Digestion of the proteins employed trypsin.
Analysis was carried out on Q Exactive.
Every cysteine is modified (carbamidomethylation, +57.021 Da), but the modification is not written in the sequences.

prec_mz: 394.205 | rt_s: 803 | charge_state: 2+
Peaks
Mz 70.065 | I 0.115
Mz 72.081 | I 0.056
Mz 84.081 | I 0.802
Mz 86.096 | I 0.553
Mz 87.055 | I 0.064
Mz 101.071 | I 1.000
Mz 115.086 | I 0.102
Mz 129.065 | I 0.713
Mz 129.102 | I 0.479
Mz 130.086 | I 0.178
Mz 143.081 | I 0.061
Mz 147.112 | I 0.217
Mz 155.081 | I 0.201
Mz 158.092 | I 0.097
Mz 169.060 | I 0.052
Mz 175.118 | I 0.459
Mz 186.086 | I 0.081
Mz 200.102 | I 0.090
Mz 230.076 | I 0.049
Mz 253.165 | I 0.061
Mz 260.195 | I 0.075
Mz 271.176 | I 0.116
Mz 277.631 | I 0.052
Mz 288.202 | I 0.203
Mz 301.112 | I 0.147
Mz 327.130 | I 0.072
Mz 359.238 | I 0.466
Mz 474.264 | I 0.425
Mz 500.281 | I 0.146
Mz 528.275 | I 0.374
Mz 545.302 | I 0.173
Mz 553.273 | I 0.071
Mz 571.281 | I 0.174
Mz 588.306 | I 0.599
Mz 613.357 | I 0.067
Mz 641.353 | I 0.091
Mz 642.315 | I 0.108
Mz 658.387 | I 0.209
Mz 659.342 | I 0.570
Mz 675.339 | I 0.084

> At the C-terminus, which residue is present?
It is arginine (R).

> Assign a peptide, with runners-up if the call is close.
GAANDAIR
Confidence: confident

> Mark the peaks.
{"immonium L/I": 86.10, "immonium N": 87.06, "a2": 101.07, "int(AA-CO)": 115.09, "b2": 129.07, "int(AA)": 143.08, "y1-NH3": 158.09, "y1": 175.12, "int(AN)": 186.09, "b3": 200.10, "int(ND)": 230.08, "y2-NH3": 271.18, "y2": 288.20, "int(AND)": 301.11, "y3": 359.24, "y4": 474.26, "y5-NH3": 571.28, "y5": 588.31, "y6-NH3": 642.32, "y6": 659.34}

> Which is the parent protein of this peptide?
Receptor expression-enhancing protein (MEDL_48386, A0A8S3U158), residues 207 to 214.

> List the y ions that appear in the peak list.
y1, y2, y3, y4, y5 and y6.

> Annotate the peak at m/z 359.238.
Peak at m/z 359.238, assigned y3: the last 3 residues (AIR), charge 1+.

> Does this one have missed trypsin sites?
No missed sites.